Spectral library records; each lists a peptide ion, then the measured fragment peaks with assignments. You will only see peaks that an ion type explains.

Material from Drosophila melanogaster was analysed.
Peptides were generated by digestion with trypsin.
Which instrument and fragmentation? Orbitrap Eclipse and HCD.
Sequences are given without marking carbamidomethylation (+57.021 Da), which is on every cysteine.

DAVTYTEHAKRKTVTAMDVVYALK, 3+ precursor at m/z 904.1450
159.076 50 a2
187.071 100 b2
201.124 22 internal VT
260.197 54 y2
286.140 55 b3
331.234 49 y3
369.177 44 b4-H2O
387.188 45 b4
494.297 55 y4
593.366 19 y5
692.433 23 y6
809.101 28 y21^3
842.123 20 y22^3
897.517 20 y16^2
898.477 28 precursor-NH3^3
966.045 42 y17^2
1009.534 20 y9
1010.000 45 b18^2
1010.503 70 b18^2 isotope
1030.566 30 y18^2
1059.535 88 b19^2
1081.090 54 y19^2
1109.067 84 b20^2
1162.622 47 y20^2
1190.600 30 b21^2
1204.632 20 y21-NH3^2
1213.146 98 y21^2
1226.117 53 b22^2
Est. probability: 0.99

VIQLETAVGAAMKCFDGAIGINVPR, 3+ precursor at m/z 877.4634
185.165 65 a2
213.160 31 b2
242.150 28 internal IQ
272.172 32 y2
341.218 59 b3
485.283 19 y4
655.389 100 y6
768.472 39 y7
888.948 47 y17^2
896.531 82 y9
938.482 28 y18^2
973.999 29 y19^2
1011.557 48 y10
1024.523 54 y20^2
1089.046 41 y21^2
1145.589 53 y22^2
1158.626 38 y11
1201.105 23 y23-NH3^2
1318.657 77 y12
1446.753 35 y13
1577.795 22 y14
1648.831 17 y15
1776.888 23 y17
Est. probability: 0.99

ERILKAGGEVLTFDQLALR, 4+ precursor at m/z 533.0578
175.119 36 y1
244.092 13 internal DQ
263.103 15 internal FD
288.203 24 y2
359.241 100 y3
472.324 84 y4
477.772 15 b9^2
512.319 27 b4
527.307 32 b10^2
583.357 35 y5-NH3
583.849 23 b11^2
584.352 23 b11^2 isotope
600.383 38 y5
625.368 23 b12-H2O^2
625.869 25 b12-H2O^2 isotope
634.373 19 b12^2
634.872 19 b12^2 isotope
640.414 16 b5
698.383 14 y6-NH3
715.409 45 y6
765.420 21 b14^2
862.477 17 y7
Est. probability: 0.99

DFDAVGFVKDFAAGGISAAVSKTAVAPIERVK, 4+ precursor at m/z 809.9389
216.134 11 internal SK
235.108 64 a2
263.103 29 b2
371.234 24 y6^2
378.130 64 b3
449.167 55 b4
548.235 16 b5
649.893 13 y12^2
699.428 13 y13^2
734.945 22 y14^2
741.461 86 y6
752.324 11 b7
770.464 25 y15^2
812.499 46 y7
813.980 100 y16^2
870.521 12 y17^2
897.172 32 y27^3
899.031 23 y18^2
911.566 29 y8
927.543 73 y19^2
930.194 21 y28^3
953.873 12 y29^3
963.061 47 y20^2
982.603 23 y9
992.213 13 y30^3
992.548 36 y30^3 isotope
998.577 24 y21^2
1083.651 44 y10
1094.514 19 b10
1129.628 27 y23^2
1241.583 12 b11
1298.778 28 y12
1312.620 14 b12
1497.701 17 b15
Est. probability: 0.99

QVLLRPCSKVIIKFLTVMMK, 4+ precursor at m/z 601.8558
200.139 39 a2
228.134 13 b2
278.153 23 y2
409.193 21 y3
499.282 11 y8^2
508.261 12 y4
532.805 13 b9-H2O^2
582.338 15 b10-H2O^2
582.834 18 b10-NH3^2
593.370 16 b5-NH3
597.352 44 precursor-H2O^4
597.602 97 precursor-NH3^4
597.852 100 precursor-NH3^4 isotope
609.309 51 y5
638.880 18 b11-H2O^2
639.377 28 b11-NH3^2
688.735 16 y17^3
695.422 17 b12-H2O^2
695.921 19 b12-NH3^2
722.393 44 y6
726.428 37 y18^3
760.458 13 y13-H2O^2
869.460 72 y7
997.555 28 y8
1110.639 12 y9
Est. probability: 0.99